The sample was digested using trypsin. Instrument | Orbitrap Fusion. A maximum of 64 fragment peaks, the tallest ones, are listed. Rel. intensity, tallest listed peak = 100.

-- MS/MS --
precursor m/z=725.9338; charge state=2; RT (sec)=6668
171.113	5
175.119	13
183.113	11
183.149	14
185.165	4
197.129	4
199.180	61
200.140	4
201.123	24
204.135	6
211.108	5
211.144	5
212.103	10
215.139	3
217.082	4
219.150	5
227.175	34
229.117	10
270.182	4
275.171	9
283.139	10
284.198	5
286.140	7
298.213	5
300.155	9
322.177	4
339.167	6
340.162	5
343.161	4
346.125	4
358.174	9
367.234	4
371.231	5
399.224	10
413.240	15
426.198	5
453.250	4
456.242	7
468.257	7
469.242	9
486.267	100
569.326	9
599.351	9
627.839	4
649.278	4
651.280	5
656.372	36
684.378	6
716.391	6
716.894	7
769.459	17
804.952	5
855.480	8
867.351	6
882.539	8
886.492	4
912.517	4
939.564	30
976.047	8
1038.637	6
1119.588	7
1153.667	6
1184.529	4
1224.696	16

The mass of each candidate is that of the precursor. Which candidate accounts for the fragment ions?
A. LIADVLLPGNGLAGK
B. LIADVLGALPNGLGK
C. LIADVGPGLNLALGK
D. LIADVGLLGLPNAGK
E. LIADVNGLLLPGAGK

Option D: LIADVGLLGLPNAGK. Series b and y, matched ions: 9 for A, 9 for B, 10 for C, 15 for D and 9 for E.

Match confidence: secure, 99%
Matched peaks: 171.113: int. GL | 183.149: int. LP-CO | 199.180: a2 | 204.135: y2 | 211.144: int. LP | 212.103: int. PN | 227.175: b2 | 270.182: int. VGL | 275.171: y3 | 283.139: int. PNA | 284.198: int. GLL | 286.140: int. ADV | 298.213: b3 | 300.155: int. IAD | 340.162: int. PNAG | 343.161: int. ADVG | 399.224: int. IADV | 413.240: b4 | 469.242: y5-NH3 | 486.267: y5 | 569.326: b6 | 599.351: y6 | 656.372: y7 | 769.459: y8 | 882.539: y9 | 939.564: y10 | 1038.637: y11 | 1153.667: y12 | 1224.696: y13